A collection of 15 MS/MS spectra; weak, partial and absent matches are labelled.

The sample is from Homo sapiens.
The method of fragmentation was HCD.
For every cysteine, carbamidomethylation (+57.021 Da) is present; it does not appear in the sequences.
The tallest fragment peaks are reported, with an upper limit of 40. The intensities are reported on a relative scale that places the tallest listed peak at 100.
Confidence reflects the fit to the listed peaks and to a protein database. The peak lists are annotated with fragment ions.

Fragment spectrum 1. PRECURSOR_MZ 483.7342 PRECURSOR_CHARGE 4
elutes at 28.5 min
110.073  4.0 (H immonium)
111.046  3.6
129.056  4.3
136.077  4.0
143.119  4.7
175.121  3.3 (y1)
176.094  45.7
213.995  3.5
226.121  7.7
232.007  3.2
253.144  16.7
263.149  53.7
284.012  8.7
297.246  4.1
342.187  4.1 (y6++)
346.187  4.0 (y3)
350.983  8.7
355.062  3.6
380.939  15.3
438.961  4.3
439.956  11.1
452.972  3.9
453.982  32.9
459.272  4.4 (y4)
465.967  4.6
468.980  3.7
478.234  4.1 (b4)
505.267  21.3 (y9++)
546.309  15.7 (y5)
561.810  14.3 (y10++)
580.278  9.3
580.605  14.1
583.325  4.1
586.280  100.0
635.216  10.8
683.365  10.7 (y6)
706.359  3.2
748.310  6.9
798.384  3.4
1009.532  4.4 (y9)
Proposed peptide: (+43.01)-FSSLGCDLPQTHSLGNR, probability 0.99
Chemical formula: C80H126N26O28S | Order not fixed by the main ion series: F1-L4, G5-D7, P9-T11, G15-N16

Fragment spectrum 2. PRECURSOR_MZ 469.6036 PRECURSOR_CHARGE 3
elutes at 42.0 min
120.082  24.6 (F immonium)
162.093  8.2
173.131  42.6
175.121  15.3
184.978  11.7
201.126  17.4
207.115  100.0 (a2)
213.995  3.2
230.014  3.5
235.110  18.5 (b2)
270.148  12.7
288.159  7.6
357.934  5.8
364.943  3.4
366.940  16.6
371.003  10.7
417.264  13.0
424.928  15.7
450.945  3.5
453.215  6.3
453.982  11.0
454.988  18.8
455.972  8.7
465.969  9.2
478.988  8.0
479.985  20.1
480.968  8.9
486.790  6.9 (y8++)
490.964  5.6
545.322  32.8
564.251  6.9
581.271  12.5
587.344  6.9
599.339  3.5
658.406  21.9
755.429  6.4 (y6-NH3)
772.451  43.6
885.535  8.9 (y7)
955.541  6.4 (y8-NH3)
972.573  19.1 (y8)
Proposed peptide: SFSLSINLQ(+0.98)KRL, probability 0.20 / SFSLSIN(+0.98)LQKRL, probability 0.15
Localization is not certain.

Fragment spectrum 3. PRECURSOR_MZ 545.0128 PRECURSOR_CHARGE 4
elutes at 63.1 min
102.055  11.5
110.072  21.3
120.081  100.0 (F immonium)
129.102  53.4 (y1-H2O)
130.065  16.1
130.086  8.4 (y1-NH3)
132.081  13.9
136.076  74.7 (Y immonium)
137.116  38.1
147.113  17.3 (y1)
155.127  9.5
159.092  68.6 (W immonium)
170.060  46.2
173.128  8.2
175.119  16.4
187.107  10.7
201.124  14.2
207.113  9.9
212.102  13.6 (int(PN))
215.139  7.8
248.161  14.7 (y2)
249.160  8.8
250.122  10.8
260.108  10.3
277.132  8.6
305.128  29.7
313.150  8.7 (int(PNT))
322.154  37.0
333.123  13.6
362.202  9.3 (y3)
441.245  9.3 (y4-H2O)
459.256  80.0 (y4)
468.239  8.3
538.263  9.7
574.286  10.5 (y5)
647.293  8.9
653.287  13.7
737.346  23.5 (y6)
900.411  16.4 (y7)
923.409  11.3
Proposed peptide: GTCRDFILKWYYDPNTK, probability 0.90
Chemical formula: C100H145N25O28S | Order not fixed by the main ion series: G1-W10

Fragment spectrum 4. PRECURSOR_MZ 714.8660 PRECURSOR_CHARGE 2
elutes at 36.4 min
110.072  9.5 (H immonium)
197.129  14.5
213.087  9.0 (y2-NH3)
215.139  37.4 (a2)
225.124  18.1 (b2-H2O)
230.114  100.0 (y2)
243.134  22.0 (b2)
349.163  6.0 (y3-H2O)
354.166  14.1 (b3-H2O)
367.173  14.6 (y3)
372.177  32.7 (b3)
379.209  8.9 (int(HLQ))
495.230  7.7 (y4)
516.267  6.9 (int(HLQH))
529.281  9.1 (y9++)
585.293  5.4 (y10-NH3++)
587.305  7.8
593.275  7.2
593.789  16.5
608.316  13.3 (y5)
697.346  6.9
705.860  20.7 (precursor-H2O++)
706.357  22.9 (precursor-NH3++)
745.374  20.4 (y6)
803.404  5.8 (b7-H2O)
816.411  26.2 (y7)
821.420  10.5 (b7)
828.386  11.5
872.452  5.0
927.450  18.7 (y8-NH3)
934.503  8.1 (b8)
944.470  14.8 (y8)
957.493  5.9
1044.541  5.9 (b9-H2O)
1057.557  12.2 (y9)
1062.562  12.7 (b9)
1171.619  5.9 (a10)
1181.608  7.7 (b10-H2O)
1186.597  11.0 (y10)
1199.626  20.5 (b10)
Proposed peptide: EIEIQAHLQHPN, probability 0.99
Chemical formula: C62H97N19O20 | Order not fixed by the main ion series: E1-I2, P11-N12

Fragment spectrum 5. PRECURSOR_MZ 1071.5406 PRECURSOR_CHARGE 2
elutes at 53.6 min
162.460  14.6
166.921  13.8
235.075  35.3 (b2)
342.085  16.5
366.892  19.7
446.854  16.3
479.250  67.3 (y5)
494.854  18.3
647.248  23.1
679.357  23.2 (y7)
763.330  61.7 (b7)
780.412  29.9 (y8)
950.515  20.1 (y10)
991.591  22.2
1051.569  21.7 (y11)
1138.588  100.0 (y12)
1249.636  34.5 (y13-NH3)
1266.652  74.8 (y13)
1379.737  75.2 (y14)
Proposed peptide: SM(+15.99)VSENVIQSTAVTTVSSGTK, probability 0.90
Chemical formula: C87H152N24O36S | Order not fixed by the main ion series: S1-M2, V3-V7, A12-V13, T15-V16, S17-K21

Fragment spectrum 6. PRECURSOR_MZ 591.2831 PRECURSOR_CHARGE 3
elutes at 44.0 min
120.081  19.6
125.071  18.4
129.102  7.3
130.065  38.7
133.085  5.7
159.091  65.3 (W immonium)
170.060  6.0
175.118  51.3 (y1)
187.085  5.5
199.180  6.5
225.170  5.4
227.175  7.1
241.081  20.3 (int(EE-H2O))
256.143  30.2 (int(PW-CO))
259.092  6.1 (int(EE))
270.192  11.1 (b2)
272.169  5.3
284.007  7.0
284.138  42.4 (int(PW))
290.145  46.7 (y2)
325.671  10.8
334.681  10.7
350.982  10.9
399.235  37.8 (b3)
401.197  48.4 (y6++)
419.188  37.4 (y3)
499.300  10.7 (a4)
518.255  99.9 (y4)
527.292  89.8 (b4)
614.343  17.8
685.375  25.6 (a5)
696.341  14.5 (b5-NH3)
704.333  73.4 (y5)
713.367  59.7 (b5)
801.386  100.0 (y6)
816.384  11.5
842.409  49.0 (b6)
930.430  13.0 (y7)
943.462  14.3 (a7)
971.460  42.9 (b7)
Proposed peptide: RLEQWEEPWVEDR, probability 0.99
Chemical formula: C79H114N22O25 | Order not fixed by the main ion series: R1-L2

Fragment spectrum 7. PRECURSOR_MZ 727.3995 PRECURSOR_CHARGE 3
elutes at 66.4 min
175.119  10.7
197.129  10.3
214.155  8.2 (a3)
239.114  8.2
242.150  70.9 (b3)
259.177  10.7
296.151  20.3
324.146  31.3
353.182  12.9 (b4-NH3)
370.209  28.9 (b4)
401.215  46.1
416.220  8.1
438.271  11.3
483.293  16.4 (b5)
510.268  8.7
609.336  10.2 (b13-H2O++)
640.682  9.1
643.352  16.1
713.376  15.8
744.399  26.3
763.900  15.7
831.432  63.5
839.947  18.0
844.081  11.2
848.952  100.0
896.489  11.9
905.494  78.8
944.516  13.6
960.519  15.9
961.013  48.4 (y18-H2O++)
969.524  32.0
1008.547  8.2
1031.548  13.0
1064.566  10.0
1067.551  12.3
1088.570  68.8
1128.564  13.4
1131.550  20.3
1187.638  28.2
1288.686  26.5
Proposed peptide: GAIQLGITHTVGSLSTKPERD, probability 0.60

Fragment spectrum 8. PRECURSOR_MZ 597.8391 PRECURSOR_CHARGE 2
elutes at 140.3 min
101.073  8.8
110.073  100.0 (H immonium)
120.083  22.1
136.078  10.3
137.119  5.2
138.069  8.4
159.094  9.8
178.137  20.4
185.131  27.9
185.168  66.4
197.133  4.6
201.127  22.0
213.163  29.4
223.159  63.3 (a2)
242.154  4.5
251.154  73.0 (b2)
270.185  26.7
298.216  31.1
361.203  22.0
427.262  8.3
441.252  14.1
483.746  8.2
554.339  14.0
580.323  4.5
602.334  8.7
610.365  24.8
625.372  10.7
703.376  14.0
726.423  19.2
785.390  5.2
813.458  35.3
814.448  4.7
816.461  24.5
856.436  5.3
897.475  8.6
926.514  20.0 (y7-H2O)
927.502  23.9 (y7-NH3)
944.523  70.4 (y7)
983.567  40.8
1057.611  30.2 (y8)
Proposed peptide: HLQ(+0.98)LTNRRR, probability 0.35 / HLAAVASALWR, probability 0.10

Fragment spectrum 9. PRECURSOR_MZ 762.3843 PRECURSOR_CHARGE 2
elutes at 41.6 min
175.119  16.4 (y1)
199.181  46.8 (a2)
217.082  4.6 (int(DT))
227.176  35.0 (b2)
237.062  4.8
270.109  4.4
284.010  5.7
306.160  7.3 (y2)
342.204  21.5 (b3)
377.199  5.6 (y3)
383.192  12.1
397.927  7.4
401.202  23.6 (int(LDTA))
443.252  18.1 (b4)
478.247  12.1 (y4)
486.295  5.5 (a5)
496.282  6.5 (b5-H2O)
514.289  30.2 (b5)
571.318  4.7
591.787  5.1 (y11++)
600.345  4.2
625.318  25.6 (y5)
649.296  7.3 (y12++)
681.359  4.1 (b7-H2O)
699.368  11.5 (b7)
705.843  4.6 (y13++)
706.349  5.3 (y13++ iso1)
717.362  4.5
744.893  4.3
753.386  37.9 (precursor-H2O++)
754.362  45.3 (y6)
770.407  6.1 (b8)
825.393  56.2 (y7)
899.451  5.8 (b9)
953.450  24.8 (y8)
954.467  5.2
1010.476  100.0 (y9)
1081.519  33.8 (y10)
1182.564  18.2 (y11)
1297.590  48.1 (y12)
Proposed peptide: ILDTAGQAEFTAMR, probability 0.99
Chemical formula: C65H106N18O22S | Order not fixed by the main ion series: none

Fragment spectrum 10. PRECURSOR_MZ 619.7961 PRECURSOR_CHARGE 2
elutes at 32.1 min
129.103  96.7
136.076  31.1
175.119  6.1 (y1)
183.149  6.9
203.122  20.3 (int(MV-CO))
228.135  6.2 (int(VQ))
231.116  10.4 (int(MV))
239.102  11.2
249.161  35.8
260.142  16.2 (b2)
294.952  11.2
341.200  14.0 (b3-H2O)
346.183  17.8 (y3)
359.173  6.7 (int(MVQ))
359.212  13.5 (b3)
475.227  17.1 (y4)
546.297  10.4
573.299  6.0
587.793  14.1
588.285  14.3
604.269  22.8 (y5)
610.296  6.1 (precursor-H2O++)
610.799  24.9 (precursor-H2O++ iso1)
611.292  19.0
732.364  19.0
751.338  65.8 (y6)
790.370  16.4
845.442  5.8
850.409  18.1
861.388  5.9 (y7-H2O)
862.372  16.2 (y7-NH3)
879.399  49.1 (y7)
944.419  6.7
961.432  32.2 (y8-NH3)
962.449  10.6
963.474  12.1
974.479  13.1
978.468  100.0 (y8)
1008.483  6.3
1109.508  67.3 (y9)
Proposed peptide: KMVQFEENGR selected as M+1, probability 0.90
Chemical formula: C52H84N16O17S | Order not fixed by the main ion series: N8-G9

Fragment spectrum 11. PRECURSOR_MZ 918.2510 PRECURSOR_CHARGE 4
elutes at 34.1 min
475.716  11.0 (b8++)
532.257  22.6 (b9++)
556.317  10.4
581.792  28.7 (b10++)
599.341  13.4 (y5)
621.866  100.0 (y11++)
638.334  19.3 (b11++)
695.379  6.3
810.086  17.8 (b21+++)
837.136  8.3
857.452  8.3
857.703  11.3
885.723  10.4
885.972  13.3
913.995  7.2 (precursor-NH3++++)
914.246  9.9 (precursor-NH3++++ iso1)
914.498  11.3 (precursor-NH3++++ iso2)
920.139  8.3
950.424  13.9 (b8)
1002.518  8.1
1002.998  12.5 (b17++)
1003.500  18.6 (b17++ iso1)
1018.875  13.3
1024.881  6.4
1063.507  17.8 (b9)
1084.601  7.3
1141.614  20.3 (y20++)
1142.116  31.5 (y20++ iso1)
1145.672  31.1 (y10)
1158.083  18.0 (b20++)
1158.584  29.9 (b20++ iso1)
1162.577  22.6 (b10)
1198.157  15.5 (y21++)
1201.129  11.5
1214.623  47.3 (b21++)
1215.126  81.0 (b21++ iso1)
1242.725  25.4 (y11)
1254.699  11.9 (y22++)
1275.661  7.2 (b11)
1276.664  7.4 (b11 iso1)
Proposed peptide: YRGSEIEDLVLLDEESRPVNLPPALKHPQELL, probability 0.90
Chemical formula: C164H265N43O52 | Order not fixed by the main ion series: Y1-D8, D13-R17, P18-N20, P23-H27, P28-L32

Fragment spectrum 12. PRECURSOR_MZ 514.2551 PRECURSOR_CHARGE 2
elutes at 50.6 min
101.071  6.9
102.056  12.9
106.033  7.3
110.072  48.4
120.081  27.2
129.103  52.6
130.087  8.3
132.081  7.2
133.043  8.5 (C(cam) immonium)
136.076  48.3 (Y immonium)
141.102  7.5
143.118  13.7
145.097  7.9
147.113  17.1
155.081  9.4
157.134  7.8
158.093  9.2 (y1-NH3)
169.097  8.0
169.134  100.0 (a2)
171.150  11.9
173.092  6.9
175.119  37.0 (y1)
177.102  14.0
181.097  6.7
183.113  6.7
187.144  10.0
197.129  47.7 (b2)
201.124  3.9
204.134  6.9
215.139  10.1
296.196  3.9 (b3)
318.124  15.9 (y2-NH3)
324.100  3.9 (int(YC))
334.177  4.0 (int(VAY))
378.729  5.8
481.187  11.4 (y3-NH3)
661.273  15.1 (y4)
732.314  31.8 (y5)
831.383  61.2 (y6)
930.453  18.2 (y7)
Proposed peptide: PVVAYYCR, probability 0.99
Chemical formula: C47H70N12O12S | Order not fixed by the main ion series: Y5-C7

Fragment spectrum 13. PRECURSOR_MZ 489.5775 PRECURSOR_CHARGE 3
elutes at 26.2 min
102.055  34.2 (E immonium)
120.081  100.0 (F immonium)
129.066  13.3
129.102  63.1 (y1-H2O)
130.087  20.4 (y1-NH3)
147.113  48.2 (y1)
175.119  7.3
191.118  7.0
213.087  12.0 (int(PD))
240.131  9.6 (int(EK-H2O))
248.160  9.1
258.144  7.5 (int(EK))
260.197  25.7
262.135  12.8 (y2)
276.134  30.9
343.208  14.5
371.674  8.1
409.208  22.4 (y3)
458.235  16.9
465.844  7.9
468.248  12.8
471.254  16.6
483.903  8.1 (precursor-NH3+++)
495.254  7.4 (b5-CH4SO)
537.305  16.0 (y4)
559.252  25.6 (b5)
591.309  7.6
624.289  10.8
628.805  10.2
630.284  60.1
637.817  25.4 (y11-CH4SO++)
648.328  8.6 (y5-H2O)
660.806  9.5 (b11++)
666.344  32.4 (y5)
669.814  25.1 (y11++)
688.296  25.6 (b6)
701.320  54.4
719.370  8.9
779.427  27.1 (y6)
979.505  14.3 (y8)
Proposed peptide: KPDM(+15.99)AEIEKFDK, probability 0.99
Chemical formula: C64H103N15O22S | Order not fixed by the main ion series: P2-M4

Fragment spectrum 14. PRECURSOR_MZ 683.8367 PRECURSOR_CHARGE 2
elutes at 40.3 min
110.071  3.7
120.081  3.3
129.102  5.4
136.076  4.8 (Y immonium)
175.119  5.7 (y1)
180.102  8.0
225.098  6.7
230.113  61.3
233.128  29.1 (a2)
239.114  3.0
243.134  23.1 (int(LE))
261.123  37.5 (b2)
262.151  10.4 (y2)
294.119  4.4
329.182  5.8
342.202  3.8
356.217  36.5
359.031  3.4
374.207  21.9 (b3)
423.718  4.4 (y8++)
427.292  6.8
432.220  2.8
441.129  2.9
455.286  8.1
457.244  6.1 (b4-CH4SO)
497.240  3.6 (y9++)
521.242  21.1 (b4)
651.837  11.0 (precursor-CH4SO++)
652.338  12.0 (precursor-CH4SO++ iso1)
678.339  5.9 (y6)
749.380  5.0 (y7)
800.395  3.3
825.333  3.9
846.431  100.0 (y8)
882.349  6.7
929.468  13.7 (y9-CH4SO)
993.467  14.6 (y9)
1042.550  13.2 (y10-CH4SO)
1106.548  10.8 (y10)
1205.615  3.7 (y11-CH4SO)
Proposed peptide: PYLM(+15.99)PASSLESR, probability 0.99
Chemical formula: C59H95N15O20S | Order not fixed by the main ion series: P1-Y2, S7-E10

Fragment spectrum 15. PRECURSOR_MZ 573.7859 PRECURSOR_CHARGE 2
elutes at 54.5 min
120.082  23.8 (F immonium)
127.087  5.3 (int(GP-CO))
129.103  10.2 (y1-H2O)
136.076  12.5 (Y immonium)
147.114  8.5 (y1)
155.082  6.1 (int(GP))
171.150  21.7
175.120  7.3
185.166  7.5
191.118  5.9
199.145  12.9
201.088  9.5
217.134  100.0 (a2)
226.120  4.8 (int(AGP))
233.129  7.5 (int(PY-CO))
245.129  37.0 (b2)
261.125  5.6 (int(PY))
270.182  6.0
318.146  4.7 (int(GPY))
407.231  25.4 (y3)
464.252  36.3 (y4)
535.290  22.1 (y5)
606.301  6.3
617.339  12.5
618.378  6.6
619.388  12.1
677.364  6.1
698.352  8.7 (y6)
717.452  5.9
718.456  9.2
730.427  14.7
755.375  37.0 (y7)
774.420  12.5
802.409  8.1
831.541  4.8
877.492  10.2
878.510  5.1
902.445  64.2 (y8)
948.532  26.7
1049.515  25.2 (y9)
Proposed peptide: PFFGYAGPYK, probability 0.99
Chemical formula: C59H75N11O13 | Order not fixed by the main ion series: P8-Y9